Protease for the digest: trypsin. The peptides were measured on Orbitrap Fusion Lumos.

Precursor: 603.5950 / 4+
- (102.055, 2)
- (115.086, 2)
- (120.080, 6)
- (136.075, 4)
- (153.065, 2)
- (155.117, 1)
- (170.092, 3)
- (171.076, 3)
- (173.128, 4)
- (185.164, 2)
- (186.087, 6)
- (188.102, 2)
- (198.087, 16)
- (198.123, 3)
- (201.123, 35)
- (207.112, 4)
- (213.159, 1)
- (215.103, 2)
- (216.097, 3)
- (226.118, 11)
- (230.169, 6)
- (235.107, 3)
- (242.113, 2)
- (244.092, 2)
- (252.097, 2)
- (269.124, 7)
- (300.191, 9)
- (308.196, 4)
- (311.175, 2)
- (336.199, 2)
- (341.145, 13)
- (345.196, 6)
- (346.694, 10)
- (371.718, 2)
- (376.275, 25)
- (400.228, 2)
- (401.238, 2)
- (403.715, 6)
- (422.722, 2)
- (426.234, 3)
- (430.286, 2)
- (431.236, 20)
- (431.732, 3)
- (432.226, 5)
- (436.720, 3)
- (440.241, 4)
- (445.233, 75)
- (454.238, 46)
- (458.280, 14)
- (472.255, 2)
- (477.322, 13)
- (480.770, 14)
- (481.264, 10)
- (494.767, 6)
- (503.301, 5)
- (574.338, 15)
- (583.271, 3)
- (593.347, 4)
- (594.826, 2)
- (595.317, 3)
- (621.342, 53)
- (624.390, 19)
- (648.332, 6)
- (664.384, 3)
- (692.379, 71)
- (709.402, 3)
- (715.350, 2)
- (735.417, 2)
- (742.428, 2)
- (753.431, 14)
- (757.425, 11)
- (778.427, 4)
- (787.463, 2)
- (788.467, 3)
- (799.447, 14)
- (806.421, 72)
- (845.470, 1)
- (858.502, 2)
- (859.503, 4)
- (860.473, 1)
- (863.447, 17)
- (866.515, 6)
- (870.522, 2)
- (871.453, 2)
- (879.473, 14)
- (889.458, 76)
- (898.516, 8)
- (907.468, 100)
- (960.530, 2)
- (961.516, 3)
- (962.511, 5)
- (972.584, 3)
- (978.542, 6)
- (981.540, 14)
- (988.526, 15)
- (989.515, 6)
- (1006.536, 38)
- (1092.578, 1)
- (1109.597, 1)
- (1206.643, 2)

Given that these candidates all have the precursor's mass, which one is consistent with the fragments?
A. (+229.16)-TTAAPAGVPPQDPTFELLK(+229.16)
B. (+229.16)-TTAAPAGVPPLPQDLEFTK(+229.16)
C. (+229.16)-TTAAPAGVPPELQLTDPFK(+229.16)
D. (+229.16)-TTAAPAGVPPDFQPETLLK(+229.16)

The peptide is (+229.16)-TTAAPAGVPPLPQDLEFTK(+229.16) (B). Number of matched b and y ions: 7 for A, 14 for B, 8 for C and 7 for D.

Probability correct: 99%
Peak labels: {"376.275": "y1", "477.322": "y2", "624.390": "y3", "753.431": "y4", "866.515": "y5", "981.540": "y6", "1109.597": "y7", "1206.643": "y8", "757.425": "y11^2+", "503.301": "b3", "574.338": "b4", "742.428": "b6", "799.447": "b7", "898.516": "b8", "735.417": "y4-H2O", "1092.578": "y7-NH3", "594.826": "y8-H2O^2+", "595.317": "y8-NH3^2+", "870.522": "a8", "102.055": "imm. E", "120.080": "imm. F", "230.169": "tag ion"}